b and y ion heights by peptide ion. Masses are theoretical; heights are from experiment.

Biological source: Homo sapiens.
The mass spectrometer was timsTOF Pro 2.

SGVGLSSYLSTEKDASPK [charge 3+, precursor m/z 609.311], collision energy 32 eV
244.129/610 = b3;
301.151/351 = b4;
402.235/267 = y4;
481.743/347 = y9²⁺;
517.262/80 = y5;
538.285/404 = y10²⁺;
645.357/88 = y6;
663.333/408 = y12²⁺;
706.849/420 = y13²⁺;
763.391/370 = y14²⁺;
774.399/278 = y7;
791.883/400 = b16²⁺;
791.902/999 = y15²⁺;
841.436/362 = y16²⁺;
962.479/72 = y9;
1075.563/522 = y10;
1181.568/210 = b12;
1309.663/34 = b13;
1412.690/111 = y13

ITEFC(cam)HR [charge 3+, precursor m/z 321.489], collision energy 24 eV
310.142/999 = y4²⁺;
312.178/412 = y2;
425.187/616 = y6²⁺;
472.209/749 = y3;
619.277/784 = y4;
748.320/221 = y5

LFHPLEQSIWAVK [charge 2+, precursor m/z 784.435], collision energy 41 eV
398.219/702 = b3;
495.271/386 = b4;
503.298/269 = y4;
608.355/254 = b5;
616.382/420 = y5;
737.398/999 = b6;
831.472/174 = y7;
952.489/320 = b8;
960.515/344 = y8;
1065.573/141 = b9;
1170.652/254 = y10;
1251.652/400 = b10;
1322.689/240 = b11;
1421.758/207 = b12

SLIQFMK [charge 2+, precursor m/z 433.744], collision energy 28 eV
278.153/400 = y2;
425.222/770 = y3;
442.266/251 = b4;
553.280/793 = y4;
666.364/999 = y5;
779.448/158 = y6

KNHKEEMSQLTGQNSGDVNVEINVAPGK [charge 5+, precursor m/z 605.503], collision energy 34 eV
301.187/632 = y3;
372.224/852 = y4;
471.293/433 = y5;
556.761/713 = b9²⁺;
585.336/962 = y6;
613.303/749 = b10²⁺;
637.342/617 = b5;
663.827/793 = b11²⁺;
692.338/463 = b12²⁺;
698.420/338 = y7;
756.367/999 = b13²⁺;
756.886/558 = y15²⁺;
766.384/330 = b6;
827.462/727 = y8;
897.425/257 = b7;
926.531/323 = y9;
942.929/948 = b17²⁺;
956.492/720 = y19²⁺;
984.457/558 = b8;
992.463/367 = b18²⁺;
1040.573/367 = y10;
1049.484/720 = b19²⁺;
1112.515/147 = b9;
1225.599/411 = b10

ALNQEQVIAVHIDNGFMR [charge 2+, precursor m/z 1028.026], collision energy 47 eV
556.273/999 = b5;
624.292/250 = y5;
684.331/749 = b6;
739.319/788 = y6;
783.400/653 = b7;
852.403/817 = y7;
896.484/346 = b8;
967.521/519 = b9;
989.462/778 = y8;
1066.589/509 = b10;
1088.531/519 = y9;
1159.568/634 = y10;
1203.648/490 = b11;
1272.652/643 = y11;
1371.720/711 = y12

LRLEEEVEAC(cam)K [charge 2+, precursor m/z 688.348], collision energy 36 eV
307.143/999 = y2;
770.404/618 = b6;
869.473/517 = b7;
998.515/101 = b8;
1069.552/517 = b9;
1229.583/651 = b10

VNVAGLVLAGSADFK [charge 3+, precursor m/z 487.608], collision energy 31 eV
554.330/669 = b6;
624.299/999 = y6;
653.398/589 = b7;
695.336/687 = y7;
808.420/651 = y8

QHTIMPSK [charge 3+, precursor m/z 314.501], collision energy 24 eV
234.145/999 = y2;
266.125/453 = b2;
331.198/618 = y3;
367.172/360 = b3;
398.195/46 = b7²⁺;
462.238/340 = y4;
480.257/242 = b4

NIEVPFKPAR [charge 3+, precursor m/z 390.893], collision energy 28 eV
228.134/343 = b2;
246.156/247 = y2;
309.690/328 = y5²⁺;
343.209/999 = y3;
358.216/584 = y6²⁺;
407.750/311 = y7²⁺;
463.261/168 = b8²⁺;
471.304/259 = y4;
472.272/220 = y8²⁺;
618.372/644 = y5;
715.425/254 = y6;
814.493/131 = y7;
943.536/155 = y8

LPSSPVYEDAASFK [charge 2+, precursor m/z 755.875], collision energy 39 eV
294.181/339 = y2;
298.176/411 = b3;
381.213/322 = y3;
385.208/392 = b4;
452.250/146 = y4;
482.261/275 = b5;
523.287/222 = y5;
581.329/541 = b6;
638.314/349 = y6;
744.393/299 = b7;
767.357/292 = y7;
873.435/149 = b8;
930.420/365 = y8;
988.462/40 = b9;
1029.489/219 = y9;
1059.499/196 = b10;
1126.542/999 = y10;
1130.536/388 = b11;
1213.573/189 = y11;
1217.568/216 = b12;
1300.606/229 = y12;
1397.658/232 = y13

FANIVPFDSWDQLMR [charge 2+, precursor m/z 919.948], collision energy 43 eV
219.113/487 = b2;
333.156/999 = b3;
419.243/401 = y3;
446.240/526 = b4;
545.308/476 = b5;
547.302/534 = y4;
642.361/254 = b6;
662.329/311 = y5;
789.429/236 = b7;
848.408/179 = y6;
935.440/322 = y7;
991.488/200 = b9;
1050.467/204 = y8;
1197.536/140 = y9;
1294.589/498 = y10;
1393.657/322 = y11;
1533.737/147 = b13

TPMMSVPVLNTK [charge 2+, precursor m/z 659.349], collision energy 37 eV
199.108/500 = b2;
330.148/565 = b3;
362.203/611 = y3;
461.189/272 = b4;
548.221/530 = b5;
574.356/439 = y5;
647.289/166 = b6;
671.409/999 = y6;
770.477/616 = y7;
843.410/519 = b8;
857.509/510 = y8;
988.550/247 = y9;
1119.590/989 = y10;
1216.643/282 = y11

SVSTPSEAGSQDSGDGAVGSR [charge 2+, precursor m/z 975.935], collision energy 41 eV
319.172/999 = y3;
688.315/460 = b7;
718.348/546 = y8;
759.352/500 = b8;
805.380/375 = y9;
816.373/468 = b9;
903.405/328 = b10;
920.407/500 = y10;
1031.464/70 = b11;
1048.465/601 = y11;
1135.497/453 = y12;
1146.491/148 = b12;
1192.519/304 = y13;
1576.683/687 = y17;
1632.698/312 = b18